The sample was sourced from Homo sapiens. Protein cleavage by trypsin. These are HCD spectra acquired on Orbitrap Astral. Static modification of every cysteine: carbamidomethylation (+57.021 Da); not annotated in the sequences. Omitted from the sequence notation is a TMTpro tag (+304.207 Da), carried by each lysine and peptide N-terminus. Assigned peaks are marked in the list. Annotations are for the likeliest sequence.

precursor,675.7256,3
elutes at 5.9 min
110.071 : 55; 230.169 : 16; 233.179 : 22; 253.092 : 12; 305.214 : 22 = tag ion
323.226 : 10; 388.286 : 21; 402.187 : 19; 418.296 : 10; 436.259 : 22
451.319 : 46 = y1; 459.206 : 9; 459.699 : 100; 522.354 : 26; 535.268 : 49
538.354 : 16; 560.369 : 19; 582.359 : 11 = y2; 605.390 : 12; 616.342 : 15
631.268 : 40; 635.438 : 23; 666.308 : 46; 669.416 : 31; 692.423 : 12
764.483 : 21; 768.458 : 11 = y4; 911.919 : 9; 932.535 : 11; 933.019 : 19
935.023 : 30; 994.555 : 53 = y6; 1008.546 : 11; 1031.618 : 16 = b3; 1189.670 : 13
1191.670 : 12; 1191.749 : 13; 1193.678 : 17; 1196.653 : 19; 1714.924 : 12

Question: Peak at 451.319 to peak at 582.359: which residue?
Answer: Gap: 131.040 | Match: methionine (M) | Residue mass: 131.040

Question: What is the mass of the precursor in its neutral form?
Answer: The calculation (m/z − 1.00728) × 3 returns 2024.155 Da.

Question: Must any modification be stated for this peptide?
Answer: Negative.

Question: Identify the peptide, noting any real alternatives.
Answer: MYKPEVSMK - confident
Apparently also in the isolation window: DDMHDVEDELAK, charge 3, m/z 675.67; its peaks: 522.35 -> y2, 535.27 -> b2, 635.44 -> y3, 666.31 -> b3, 764.48 -> y4, 1008.55 -> y6